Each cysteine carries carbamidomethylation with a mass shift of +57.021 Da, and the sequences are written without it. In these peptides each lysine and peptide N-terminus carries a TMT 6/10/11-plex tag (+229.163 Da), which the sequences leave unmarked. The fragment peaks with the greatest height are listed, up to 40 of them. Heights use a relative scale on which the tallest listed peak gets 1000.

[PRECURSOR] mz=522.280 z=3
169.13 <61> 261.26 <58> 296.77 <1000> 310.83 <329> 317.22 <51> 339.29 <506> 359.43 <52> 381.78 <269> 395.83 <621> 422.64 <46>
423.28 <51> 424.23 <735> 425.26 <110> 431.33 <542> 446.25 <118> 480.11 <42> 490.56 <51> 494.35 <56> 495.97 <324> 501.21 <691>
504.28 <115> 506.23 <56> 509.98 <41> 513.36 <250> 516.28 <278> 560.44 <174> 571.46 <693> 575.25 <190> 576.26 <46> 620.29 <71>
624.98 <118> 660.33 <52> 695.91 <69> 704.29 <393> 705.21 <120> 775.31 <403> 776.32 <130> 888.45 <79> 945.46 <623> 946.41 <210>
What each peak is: b2 424.23; y11++ 571.46; y9 945.46; b6++ 395.83; b7++ 431.33; b5++ 339.29; y7 775.31; y6 704.29; b4++ 310.83; b8++ 495.97; precursor-H2O+++ 516.28; y9 isotope 946.41; y5 575.25; b9++ 560.44; y7 isotope 776.32; y6 isotope 705.21; y4 446.25; b10++ 624.98; b3-NH3 504.28; b2 isotope 425.26; y8 888.45; b4 620.29; b12++ 695.91; b3++ 261.26; y3 317.22; y5 isotope 576.26
Likeliest peptide: GHPVGLAEEEAAR [0.99]
PTMs: only the fixed ones
Elemental formula: C64[13C]4H110N19[15N]O22
Calculated mass: 1563.8208 Da
Intensity explained: 72%
Bonds covered: 10 of 12
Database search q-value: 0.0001
Species: Rattus norvegicus
Measured neutral mass: 1563.818 Da
Residues the ladder does not order: G1-H2

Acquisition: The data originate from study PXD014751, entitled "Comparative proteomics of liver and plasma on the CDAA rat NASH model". The sample analysed here came from Rattus norvegicus. The proteins underwent trypsin digestion. These are CID spectra acquired on Orbitrap Fusion Lumos. Fragments were measured at unit resolution, so match them within 0.5 m/z.